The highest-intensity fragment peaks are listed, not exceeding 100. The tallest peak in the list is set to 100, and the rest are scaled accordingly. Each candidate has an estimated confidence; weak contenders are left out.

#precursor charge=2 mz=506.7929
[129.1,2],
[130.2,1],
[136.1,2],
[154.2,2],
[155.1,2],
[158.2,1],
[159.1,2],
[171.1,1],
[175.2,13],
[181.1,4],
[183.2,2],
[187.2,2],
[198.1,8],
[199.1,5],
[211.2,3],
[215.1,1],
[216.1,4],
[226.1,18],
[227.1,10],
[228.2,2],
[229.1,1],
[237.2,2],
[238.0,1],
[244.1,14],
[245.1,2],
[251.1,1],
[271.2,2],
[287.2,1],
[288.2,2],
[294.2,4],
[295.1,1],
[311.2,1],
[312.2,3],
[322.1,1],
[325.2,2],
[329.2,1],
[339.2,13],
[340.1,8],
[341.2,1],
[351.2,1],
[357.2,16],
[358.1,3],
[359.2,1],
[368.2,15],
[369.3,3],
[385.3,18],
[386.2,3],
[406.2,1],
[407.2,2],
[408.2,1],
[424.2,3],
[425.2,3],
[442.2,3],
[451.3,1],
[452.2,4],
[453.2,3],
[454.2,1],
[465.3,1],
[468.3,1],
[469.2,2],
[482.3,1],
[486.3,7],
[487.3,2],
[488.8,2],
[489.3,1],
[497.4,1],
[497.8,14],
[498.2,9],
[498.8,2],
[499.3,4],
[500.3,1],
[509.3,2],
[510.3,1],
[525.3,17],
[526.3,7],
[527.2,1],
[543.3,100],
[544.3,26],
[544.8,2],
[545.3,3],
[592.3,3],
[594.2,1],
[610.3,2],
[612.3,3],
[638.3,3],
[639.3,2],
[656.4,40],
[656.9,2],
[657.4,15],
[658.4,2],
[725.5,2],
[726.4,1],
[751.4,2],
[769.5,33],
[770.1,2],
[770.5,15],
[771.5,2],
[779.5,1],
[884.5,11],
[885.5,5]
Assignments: 175.2 [y1 +R], 385.3 [y3 +PI], 486.3 [y4 +T], 543.3 [y5 +G], 656.4 [y6 +L], 769.5 [y7 +L], 884.5 [y8 +D], 244.1 [b2 +QD], 357.2 [b3 +L], 725.5 [b7], 368.2 [y3-NH3], 525.3 [y5-H2O], 638.3 [y6-H2O], 226.1 [b2-H2O], 339.2 [b3-H2O], 452.2 [b4-H2O], 216.1 [a2], 442.2 [a4], 497.8 [p-H2O++], 358.1 [b3 isotope], 369.3 [y3-NH3 isotope], 386.2 [y3 isotope], 487.3 [y4 isotope], 544.3 [y5 isotope], 726.4 [b7 isotope], 885.5 [y8 isotope]
Best match: QDLLGTPIR, firm, 99%
Chemical formula: C44H77N13O14; Precursor mass error: -0.0 ppm; Share of listed intensity explained: 66%; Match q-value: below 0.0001; Source protein: Short-chain dehydrogenase/reductase SDR (Tery_0205, Q119Y0); Species: Trichodesmium erythraeum

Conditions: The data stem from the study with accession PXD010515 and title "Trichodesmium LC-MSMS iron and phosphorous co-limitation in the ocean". Species: Trichodesmium erythraeum IMS101. Sample conditions: strain: IMS101. Proteins were proteolysed with trypsin. Run on Orbitrap Fusion. Fragment masses are of low resolution, good to about 0.5 m/z.